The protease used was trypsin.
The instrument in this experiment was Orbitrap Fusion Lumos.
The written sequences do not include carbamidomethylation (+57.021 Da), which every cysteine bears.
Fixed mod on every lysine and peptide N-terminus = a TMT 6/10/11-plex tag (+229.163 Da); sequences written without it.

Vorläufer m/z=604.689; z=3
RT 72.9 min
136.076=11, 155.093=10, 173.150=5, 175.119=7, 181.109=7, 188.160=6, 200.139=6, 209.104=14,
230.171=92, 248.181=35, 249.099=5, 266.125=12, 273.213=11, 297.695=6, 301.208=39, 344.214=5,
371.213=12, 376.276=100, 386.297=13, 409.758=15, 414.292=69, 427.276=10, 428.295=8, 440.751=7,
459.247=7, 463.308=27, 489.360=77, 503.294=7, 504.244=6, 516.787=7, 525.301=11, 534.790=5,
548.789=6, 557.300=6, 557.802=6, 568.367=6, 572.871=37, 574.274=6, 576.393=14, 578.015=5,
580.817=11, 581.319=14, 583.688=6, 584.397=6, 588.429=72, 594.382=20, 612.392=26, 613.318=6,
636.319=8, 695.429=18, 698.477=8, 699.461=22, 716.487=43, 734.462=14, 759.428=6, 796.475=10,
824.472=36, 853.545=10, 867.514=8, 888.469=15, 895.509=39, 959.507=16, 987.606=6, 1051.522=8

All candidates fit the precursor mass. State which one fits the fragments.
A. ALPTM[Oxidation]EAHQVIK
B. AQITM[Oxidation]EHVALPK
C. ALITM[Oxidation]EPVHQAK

A

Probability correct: 99%
Ion assignments:
- y1, 376.276
- intact tag, 230.171
- y2, 489.360
- y3, 588.429
- b2, 414.292
- y4, 716.487
- b1, 301.208
- b7-CH4SO, 895.509
- b6-CH4SO, 824.472
- b4, 612.392
- y4-NH3, 699.461
- b4-H2O, 594.382
- b5-CH4SO, 695.429
- b7, 959.507
- b6, 888.469
- AH internal, 209.104
- a2, 386.297
- HQ internal, 266.125
- a1, 273.213
- y5, 853.545
- y5 2+, 427.276
- y4-H2O, 698.477
- AH-CO internal, 181.109
- b8 2+, 548.789
- b5, 759.428
- a4, 584.397